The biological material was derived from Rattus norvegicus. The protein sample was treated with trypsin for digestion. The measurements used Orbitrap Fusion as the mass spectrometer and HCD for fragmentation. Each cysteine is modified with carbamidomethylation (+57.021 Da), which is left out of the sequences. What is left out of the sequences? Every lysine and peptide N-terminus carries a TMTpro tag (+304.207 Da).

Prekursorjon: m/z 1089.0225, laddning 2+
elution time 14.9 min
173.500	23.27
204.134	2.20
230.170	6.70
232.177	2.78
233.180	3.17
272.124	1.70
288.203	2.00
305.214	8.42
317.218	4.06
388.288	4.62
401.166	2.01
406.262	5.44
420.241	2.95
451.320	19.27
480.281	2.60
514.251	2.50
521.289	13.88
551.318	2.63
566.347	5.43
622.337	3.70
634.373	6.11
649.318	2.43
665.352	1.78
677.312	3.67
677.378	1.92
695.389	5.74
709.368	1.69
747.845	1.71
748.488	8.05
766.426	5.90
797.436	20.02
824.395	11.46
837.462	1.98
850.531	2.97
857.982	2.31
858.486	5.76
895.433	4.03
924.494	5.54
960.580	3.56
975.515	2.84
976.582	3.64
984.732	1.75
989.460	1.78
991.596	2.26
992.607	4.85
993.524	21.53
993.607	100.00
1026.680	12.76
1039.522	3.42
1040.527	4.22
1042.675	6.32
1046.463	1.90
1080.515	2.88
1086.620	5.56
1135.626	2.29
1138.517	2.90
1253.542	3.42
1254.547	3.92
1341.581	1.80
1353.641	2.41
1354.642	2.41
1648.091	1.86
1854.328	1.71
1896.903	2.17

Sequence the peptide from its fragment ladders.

Charge 2+ and m/z 1089.0225 put the neutral mass of the precursor at 2176.030 Da.

Here is the y series, read from the C-terminus and starting from water plus a proton (19.018):
y1 451.320: +432.302 = K(+304.21)
y2 566.347: +115.027 = D
y3 695.389: +129.042 = E
y4 766.426: +71.037 = A
y5 837.462: +71.036 = A
y6 924.494: +87.032 = S
y7 1039.522: +115.028 = D
y(n) 1353.641: +314.119 = a gap that may be Q + W (this step gives no order)
Last y -> MH+ (whole peptide): 823.40 = a gap, not read here

b-ion series, N-terminus onward, starting at 1.007 (a proton):
b1 406.262: +405.255 = T with the terminal +304.21
b2 521.289: +115.027 = D
b3 622.337: +101.048 = T
b4 709.368: +87.031 = S
b5 824.395: +115.027 = D
b6 895.433: +71.038 = A
b8 1138.517: +243.084 = a gap that may be D + Q, or E + N, or G + W (this step gives no order)
b9 1253.542: +115.025 = D

That gives TDTSDA<243.084>DSAAEDK; these steps do not settle the rest.

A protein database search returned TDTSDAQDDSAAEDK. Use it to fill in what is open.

Gap 243.084 -> QD (243.086)
The whole peptide comes to 2176.026 Da, against 2176.030 measured.

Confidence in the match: 0.99
Peaks accounted for:
  272.124 int AAE
  305.214 whole tag
  406.262 b1
  451.320 y1
  521.289 b2
  566.347 y2
  622.337 b3
  677.378 y3-H2O
  695.389 y3
  709.368 b4
  766.426 y4
  824.395 b5
  837.462 y5
  895.433 b6
  924.494 y6
  1039.522 y7
  1040.527 y7 M+1
  1080.515 prec-NH3(2+)
  1138.517 b8
  1253.542 b9
  1254.547 b9 M+1
  1353.641 y10
  1354.642 y10 M+1